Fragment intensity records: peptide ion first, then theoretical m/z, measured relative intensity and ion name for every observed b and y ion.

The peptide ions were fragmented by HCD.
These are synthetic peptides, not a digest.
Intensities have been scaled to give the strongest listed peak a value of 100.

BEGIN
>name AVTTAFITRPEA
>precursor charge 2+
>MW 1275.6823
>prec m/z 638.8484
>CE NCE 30
peak	Product m/z	Abundance %	annotation
1	171.113	32	b2
2	272.160	12	b3
3	316.150	25	y3
4	444.245	6	b5
5	472.251	14	y4
6	573.299	54	y5
7	591.314	3	b6
8	686.383	52	y6
9	704.398	3	b7
10	833.452	100	y7
11	904.489	42	y8
12	961.547	18	b9
13	1005.536	28	y9
14	1106.584	27	y10
END

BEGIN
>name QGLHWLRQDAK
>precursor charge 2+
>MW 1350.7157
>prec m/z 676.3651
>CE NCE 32
peak	Product m/z	Abundance %	annotation
1	147.113	38	y1
2	186.087	9	b2
3	218.150	56	y2
4	299.171	7	b3
5	436.230	8	b4
6	527.283	27	y8 2+
7	567.794	5	b9 2+
8	583.825	8	y9 2+
9	603.312	47	b10 2+
10	612.336	27	y10 2+
11	617.337	30	y5
12	730.421	44	y6
13	916.500	100	y7
14	1053.559	34	y8
15	1134.580	25	b9
END

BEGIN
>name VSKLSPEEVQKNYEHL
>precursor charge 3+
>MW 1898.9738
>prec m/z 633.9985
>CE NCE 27
peak	Product m/z	Abundance %	annotation
1	132.102	9	y1
2	187.108	12	b2
3	269.161	31	y2
4	315.203	15	b3
5	398.203	3	y3
6	402.206	6	y6 2+
7	428.287	20	b4
8	435.732	6	b8 2+
9	466.235	3	y7 2+
10	515.319	9	b5
11	515.769	7	y8 2+
12	580.291	14	y9 2+
13	613.343	7	b11 2+
14	644.812	3	y10 2+
15	675.310	18	y5
16	693.338	71	y11 2+
17	736.854	100	y12 2+
18	741.414	4	b7
19	793.396	76	y13 2+
20	803.405	18	y6
21	816.417	15	b14 2+
22	857.444	28	y14 2+
23	870.457	14	b8
24	884.947	6	b15 2+
25	900.960	18	y15 2+
26	931.463	11	y7
27	969.525	5	b9
28	1030.532	7	y8
29	1097.584	4	b10
30	1159.574	5	y9
31	1385.670	5	y11
END

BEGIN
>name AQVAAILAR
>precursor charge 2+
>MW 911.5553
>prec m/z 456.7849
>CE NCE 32
peak	Product m/z	Abundance %	annotation
1	175.119	11	y1
2	200.103	100	b2
3	246.156	5	y2
4	299.171	14	b3
5	359.240	10	y3
6	370.208	2	b4
7	472.324	13	y4
8	543.361	28	y5
9	614.398	67	y6
10	713.467	73	y7
END

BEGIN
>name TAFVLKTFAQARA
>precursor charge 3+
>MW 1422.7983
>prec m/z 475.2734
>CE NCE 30
peak	Product m/z	Abundance %	annotation
1	173.092	58	b2
2	246.156	2	y2
3	317.193	8	y3
4	320.160	11	b3
5	419.229	3	b4
6	445.252	18	y4
7	446.754	40	y8 2+
8	503.296	46	y9 2+
9	516.289	27	y5
10	552.830	33	y10 2+
11	626.364	100	y11 2+
12	660.408	3	b6
13	661.883	13	y12 2+
14	663.357	36	y6
15	761.456	3	b7
16	764.405	93	y7
17	892.500	31	y8
18	1005.584	19	y9
END

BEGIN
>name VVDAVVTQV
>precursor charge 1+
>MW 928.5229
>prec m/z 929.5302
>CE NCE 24
peak	Product m/z	Abundance %	annotation
1	199.144	1	b2
2	246.145	5	y2
3	314.171	3	b3
4	347.193	11	y3
5	385.208	45	b4
6	446.261	15	y4
7	484.277	100	b5
8	545.329	5	y5
9	583.345	72	b6
10	616.366	2	y6
11	684.393	30	b7
12	731.393	2	y7
13	812.451	32	b8
END

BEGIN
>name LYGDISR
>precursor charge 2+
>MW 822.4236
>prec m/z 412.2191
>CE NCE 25
peak	Product m/z	Abundance %	annotation
1	175.119	2	y1
2	262.151	2	y2
3	277.155	10	b2
4	355.677	3	y6 2+
5	375.235	12	y3
6	490.262	4	y4
7	547.283	100	y5
8	710.347	38	y6
END